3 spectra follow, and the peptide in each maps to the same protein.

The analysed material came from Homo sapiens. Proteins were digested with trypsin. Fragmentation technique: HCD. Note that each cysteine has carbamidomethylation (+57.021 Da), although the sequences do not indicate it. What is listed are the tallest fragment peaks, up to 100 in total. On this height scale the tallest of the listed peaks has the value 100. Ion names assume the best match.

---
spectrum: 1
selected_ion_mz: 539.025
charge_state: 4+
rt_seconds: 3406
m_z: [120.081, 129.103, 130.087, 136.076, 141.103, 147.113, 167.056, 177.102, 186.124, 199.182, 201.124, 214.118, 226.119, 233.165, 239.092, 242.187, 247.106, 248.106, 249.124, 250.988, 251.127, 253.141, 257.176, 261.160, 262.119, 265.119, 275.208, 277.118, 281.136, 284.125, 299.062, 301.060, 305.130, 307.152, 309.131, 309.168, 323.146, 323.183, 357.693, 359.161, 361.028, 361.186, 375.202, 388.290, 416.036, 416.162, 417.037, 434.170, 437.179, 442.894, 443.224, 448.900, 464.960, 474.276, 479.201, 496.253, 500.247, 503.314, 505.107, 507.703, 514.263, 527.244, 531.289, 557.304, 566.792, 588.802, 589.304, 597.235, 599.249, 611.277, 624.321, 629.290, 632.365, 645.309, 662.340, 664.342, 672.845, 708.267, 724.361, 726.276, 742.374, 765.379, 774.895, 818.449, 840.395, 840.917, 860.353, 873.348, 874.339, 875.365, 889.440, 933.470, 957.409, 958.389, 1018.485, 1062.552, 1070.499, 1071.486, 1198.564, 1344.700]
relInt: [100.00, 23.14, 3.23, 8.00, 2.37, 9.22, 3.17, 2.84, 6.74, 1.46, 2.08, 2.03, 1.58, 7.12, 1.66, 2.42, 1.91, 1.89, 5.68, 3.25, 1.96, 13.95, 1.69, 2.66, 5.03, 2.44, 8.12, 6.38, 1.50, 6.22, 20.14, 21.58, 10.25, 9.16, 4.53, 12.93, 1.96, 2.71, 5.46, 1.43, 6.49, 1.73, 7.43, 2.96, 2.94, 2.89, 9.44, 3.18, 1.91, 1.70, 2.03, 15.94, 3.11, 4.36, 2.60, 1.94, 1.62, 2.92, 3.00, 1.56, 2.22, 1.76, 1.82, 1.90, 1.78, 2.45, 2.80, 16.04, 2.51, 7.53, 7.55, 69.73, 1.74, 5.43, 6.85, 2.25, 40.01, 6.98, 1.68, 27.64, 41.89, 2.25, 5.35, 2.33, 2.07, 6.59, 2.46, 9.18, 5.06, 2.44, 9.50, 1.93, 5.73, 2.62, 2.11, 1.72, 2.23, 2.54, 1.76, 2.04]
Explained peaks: 120.08 = immonium F; 129.10 = y1-H2O; 130.09 = y1-NH3; 147.11 = y1; 233.17 = a2; 261.16 = b2; 275.21 = y2; 284.13 = int(PAD); 361.19 = int(FNV); 375.20 = b3; 388.29 = y3; 448.90 = y11+++; 474.28 = b4; 503.31 = y4; 531.29 = y8++; 588.80 = y9++; 589.30 = y9++ M+1; 624.32 = y10++; 632.37 = y5; 645.31 = b6-NH3; 662.34 = b6; 664.34 = y11-NH3++; 672.85 = y11++; 774.90 = y13++; 818.45 = y6; 840.40 = y14++; 889.44 = b8-NH3; 933.47 = y7; 1344.70 = y11
Leading candidate: IFNVMGFPADKDWEDIKK
P(correct): 99%
Not ruled out: none

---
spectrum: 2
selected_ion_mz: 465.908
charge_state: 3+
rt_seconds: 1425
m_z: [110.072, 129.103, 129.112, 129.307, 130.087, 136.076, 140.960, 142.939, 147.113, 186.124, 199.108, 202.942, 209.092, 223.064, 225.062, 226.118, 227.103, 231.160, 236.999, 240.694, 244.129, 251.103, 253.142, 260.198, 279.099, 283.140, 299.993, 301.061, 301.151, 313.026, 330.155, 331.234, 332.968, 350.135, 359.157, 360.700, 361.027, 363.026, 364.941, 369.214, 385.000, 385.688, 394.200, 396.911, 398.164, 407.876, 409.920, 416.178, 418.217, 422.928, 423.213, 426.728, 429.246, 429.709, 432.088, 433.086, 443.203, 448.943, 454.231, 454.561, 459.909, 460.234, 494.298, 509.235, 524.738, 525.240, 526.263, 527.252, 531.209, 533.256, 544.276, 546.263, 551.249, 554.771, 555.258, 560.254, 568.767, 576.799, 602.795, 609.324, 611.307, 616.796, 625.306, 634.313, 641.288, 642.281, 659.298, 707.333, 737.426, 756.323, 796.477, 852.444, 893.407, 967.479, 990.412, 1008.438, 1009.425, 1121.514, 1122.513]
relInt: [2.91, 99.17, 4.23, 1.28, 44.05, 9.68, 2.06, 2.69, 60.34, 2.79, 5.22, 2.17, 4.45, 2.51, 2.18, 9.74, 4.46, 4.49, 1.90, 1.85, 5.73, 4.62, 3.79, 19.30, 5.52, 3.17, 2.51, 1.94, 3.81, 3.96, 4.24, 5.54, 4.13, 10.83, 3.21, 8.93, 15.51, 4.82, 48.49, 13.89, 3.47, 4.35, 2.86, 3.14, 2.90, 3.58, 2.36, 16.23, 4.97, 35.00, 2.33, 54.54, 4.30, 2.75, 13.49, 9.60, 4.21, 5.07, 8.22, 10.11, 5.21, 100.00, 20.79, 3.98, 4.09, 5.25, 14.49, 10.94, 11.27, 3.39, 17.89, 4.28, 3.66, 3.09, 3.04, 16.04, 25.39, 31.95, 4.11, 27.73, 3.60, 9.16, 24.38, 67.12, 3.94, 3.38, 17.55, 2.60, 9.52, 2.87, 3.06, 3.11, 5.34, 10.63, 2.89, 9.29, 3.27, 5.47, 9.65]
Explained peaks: 129.10 = y1-H2O; 130.09 = y1-NH3; 136.08 = immonium Y; 147.11 = y1; 186.12 = int(GK); 226.12 = b2-H2O; 227.10 = b2-NH3; 244.13 = b2; 251.10 = int(DY-CO); 260.20 = y2; 279.10 = int(DY); 283.14 = b3-H2O; 301.15 = b3; 330.16 = b6++; 331.23 = y3; 350.14 = int(DYA); 359.16 = int(KDD); 360.70 = y6-NH3++; 369.21 = y6++; 385.69 = b7-NH3++; 394.20 = b7++; 416.18 = int(DGKD); 418.22 = y7-NH3++; 423.21 = y11+++; 426.73 = y7++; 429.25 = b4; 443.20 = b8-NH3++; 459.91 = prec-H2O+++; 460.23 = prec-NH3+++; 494.30 = y4; 524.74 = b9-NH3++; 525.24 = b9-NH3++ M+1; 526.26 = b5-H2O; 527.25 = b5-NH3; 544.28 = b5; 560.25 = b10-NH3++; 568.77 = b10++; 576.80 = y10++; 609.32 = y5; 616.80 = b11-NH3++; 625.31 = b11++; 634.31 = y11++; 641.29 = b6-H2O; 642.28 = b6-NH3; 659.30 = b6; 737.43 = y6; 852.44 = y7; 967.48 = y8
Leading candidate: KDGKDDKDYALK
P(correct): 99%
Not ruled out: none

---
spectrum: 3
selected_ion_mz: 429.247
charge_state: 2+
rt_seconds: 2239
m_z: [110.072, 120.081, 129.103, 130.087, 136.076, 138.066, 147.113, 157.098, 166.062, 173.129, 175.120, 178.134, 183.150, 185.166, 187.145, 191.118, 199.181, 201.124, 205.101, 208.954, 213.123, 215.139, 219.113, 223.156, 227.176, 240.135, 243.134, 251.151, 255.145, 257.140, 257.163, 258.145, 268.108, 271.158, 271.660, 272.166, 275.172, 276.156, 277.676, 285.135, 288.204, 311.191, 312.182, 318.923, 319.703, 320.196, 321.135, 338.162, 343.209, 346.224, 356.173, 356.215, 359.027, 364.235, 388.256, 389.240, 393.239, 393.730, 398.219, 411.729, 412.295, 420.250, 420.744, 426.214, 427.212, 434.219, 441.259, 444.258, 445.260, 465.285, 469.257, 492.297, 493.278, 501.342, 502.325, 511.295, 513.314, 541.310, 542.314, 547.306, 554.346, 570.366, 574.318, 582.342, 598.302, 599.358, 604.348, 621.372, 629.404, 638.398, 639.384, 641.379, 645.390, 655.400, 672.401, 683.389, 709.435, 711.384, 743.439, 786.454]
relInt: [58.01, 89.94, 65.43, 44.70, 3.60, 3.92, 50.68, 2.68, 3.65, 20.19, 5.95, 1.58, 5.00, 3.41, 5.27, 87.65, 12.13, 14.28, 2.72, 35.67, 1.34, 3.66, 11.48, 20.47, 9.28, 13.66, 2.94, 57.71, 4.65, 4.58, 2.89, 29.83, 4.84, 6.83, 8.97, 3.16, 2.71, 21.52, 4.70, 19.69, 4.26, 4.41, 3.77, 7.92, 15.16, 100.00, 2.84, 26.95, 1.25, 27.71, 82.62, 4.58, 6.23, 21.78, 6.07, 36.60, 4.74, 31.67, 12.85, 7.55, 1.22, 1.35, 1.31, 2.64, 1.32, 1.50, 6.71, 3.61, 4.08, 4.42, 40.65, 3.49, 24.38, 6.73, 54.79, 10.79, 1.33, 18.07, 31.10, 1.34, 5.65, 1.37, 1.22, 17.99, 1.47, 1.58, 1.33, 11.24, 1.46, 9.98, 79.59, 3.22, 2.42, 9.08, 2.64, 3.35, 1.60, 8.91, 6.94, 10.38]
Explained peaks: 110.07 = immonium H; 120.08 = immonium F; 129.10 = y1-H2O; 130.09 = y1-NH3; 147.11 = y1; 191.12 = a2; 199.18 = int(LL-CO); 215.14 = int(LQ[+0.9840]-CO); 219.11 = b2; 223.16 = int(HL-CO); 227.18 = int(LL); 243.13 = int(LQ[+0.9840]); 251.15 = int(HL); 257.14 = int(FH-CO); 258.15 = y2-H2O; 276.16 = y2; 285.14 = int(FH); 320.20 = y5++; 338.16 = b3-H2O; 356.17 = b3; 364.24 = int(HLL); 389.24 = y3; 393.73 = y6++; 398.22 = int(FHL); 441.26 = a4; 469.26 = b4; 493.28 = int(HLLQ[+0.9840]); 502.33 = y4; 554.35 = a5; 582.34 = b5; 639.38 = y5; 683.39 = a6; 711.38 = b6; 786.45 = y6
Leading candidate: AFHLLQ[+0.9840]K
P(correct): 99%
Not ruled out: none

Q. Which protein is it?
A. Cyclin-dependent kinase 8 (CDK8, P49336).

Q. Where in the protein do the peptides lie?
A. KDGKDDKDYALK (41-52), IFNVMGFPADKDWEDIKK (255-272), AFHLLQK (308-314).

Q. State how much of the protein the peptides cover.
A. 37 out of 464 residues (8%).